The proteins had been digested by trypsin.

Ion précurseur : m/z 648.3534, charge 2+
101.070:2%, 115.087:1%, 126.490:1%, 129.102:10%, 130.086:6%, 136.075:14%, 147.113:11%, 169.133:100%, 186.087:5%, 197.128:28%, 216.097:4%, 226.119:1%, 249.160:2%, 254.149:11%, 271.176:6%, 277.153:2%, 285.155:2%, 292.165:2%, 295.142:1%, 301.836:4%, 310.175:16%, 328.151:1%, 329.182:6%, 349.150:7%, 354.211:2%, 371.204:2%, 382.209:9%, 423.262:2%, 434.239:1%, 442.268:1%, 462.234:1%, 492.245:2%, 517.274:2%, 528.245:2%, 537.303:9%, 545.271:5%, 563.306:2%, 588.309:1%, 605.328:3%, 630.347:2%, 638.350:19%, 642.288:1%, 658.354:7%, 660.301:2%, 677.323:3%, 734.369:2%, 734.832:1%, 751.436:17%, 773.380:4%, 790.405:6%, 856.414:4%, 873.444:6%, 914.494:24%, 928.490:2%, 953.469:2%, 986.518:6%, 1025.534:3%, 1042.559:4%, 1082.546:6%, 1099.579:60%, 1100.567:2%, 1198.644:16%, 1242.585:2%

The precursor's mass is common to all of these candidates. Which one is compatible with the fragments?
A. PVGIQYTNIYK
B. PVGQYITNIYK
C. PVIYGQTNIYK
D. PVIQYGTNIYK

The answer is PVGQYITNIYK, option B. Matched b and y ions: 13 for A, 17 for B, 11 for C and 11 for D.

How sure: very strong
Marked peaks: y1 at 147.113, y2 at 310.175, y3 at 423.262, y4 at 537.303, y5 at 638.350, y6 at 751.436, y7 at 914.494, y8 at 1042.559, y9 at 1099.579, y10 at 1198.644, b2 at 197.128, b3 at 254.149, b4 at 382.209, b5 at 545.271, b6 at 658.354, b8 at 873.444, b9 at 986.518, y1-H2O at 129.102, y1-NH3 at 130.086, y2-H2O at 292.165, y8-NH3 at 1025.534, y9-NH3 at 1082.546, b5-NH3 at 528.245, b8-NH3 at 856.414, a2 at 169.133, a4 at 354.211, a5 at 517.274, internal GQ at 186.087, internal TN at 216.097, internal YI-CO at 249.160, internal YI at 277.153, internal VGQ at 285.155, internal ITN at 329.182, internal GQY at 349.150, internal ITNI at 442.268, internal GQYI at 462.234, internal YITN at 492.245, imm Q at 101.070, imm Y at 136.075